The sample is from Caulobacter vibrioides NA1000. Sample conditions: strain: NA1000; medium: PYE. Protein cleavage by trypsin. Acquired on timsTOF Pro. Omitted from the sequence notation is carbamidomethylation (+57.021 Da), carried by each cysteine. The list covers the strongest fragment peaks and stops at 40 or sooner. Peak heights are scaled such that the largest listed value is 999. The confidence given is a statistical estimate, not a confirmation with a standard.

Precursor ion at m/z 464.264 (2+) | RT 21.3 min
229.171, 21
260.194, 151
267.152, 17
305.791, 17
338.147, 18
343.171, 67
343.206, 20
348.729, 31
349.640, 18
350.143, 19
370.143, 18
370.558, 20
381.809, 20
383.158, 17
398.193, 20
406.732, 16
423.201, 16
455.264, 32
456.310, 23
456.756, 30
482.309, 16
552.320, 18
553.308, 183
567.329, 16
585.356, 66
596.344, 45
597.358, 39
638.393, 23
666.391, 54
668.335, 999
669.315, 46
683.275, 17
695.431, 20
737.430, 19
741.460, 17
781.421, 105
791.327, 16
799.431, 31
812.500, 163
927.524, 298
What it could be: {"DARPLDLK": "99%"}
Modifications: none
Chemical formula: C40H70N12O13
Theoretical neutral mass: 926.5185 Da
Matched intensity: 75%
Cleavages seen: 6 of 7
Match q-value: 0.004
Protein: DUF4139 domain-containing protein (CCNA_01090, A0A0H3C8L8)
Protein's organism: Caulobacter vibrioides
Specificity: one end was not made by the enzyme
Peak identities: 260.19 y2+; 343.17 b3+; 423.20 b4-NH3+; 455.26 p-H2O++; 553.31 b5+; 585.36 y5+; 668.34 b6+; 741.46 y6+; 781.42 b7+; 812.50 y7+; 927.52 p+